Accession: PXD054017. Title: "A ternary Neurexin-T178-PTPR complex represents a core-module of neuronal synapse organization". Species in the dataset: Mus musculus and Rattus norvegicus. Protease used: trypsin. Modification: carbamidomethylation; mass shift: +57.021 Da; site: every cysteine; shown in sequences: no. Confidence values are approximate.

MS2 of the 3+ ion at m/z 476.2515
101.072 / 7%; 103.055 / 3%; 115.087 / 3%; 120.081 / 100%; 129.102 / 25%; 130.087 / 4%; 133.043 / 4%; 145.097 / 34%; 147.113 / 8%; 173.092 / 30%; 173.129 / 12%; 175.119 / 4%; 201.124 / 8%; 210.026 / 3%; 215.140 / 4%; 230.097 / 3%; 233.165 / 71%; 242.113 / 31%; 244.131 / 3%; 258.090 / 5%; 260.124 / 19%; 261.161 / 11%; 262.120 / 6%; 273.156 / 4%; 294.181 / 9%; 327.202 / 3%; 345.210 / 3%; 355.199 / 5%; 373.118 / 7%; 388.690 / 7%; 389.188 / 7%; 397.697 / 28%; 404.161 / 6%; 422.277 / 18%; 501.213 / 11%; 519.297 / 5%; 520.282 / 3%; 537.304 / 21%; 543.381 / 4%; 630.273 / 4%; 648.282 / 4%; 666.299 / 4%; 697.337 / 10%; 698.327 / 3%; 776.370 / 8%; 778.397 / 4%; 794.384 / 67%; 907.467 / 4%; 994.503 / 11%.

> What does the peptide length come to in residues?
The peptide has 12 residues.

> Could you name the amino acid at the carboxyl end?
That is lysine (K).

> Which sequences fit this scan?
FITASLPCN[+0.9840]KFK
Confidence: near certain, 99%
Also possible: none found

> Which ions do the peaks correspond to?
120.081 = F immonium, 129.102 = y1-H2O, 130.087 = y1-NH3, 133.043 = C(cam) immonium, 145.097 = internal TA-CO, 147.113 = y1, 173.092 = internal TA, 173.129 = internal SL-CO, 201.124 = internal SL, 215.140 = internal IT, 230.097 = internal PC-CO, 233.165 = a2, 242.113 = internal TAS-H2O, 244.131 = internal N[+0.9840]K, 258.090 = internal PC, 260.124 = internal TAS, 261.161 = b2, 294.181 = y2, 373.118 = internal PCN[+0.9840], 389.188 = y6-NH3(2+), 397.697 = y6(2+), 404.161 = internal CN[+0.9840]K, 422.277 = y3, 501.213 = internal PCN[+0.9840]K, 519.297 = y4-H2O, 520.282 = b5, 537.304 = y4, 648.282 = internal PCN[+0.9840]KF, 697.337 = y5, 794.384 = y6, 907.467 = y7, 994.503 = y8

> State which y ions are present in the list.
y1, y2, y3, y4, y5, y6, y7 and y8.